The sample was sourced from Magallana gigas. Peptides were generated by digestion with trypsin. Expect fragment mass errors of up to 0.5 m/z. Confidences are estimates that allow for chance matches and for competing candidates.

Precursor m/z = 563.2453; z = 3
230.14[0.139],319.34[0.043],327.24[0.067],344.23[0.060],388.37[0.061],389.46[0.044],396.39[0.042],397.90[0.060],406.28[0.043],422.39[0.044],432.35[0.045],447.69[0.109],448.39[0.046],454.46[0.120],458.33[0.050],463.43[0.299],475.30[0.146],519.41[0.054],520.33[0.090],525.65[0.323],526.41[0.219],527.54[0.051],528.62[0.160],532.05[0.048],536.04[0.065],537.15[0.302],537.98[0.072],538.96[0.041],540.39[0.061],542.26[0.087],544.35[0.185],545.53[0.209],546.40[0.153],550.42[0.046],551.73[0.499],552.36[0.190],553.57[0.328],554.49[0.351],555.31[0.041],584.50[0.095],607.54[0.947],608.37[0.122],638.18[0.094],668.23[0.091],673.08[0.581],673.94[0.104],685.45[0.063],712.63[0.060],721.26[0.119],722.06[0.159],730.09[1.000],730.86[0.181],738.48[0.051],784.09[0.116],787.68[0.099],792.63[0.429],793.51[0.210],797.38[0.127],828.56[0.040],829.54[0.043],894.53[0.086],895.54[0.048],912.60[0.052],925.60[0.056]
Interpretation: NDNMYRPYNNSGSR
Est. probability: 0.99
Other contenders: n/a
PTMs: none
Molecular formula: C68H102N24O25S
Error: -1.7 ppm
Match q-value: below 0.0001
Fragment annotation: b2 at 230.14, y3 at 319.34, b3-NH3 at 327.24, b3 at 344.23, b6^2 at 397.90, y4 at 406.28, y8^2 at 447.69, b4 at 475.30, y5 at 520.33, y9^2 or y13^3 at 525.65, y10^2 at 607.54, b5 at 638.18, y11^2 at 673.08, b11^2 at 685.45, y12^2 at 730.09, y13^2 at 787.68, y7 at 797.38, y8 at 894.53, y8 13C at 895.54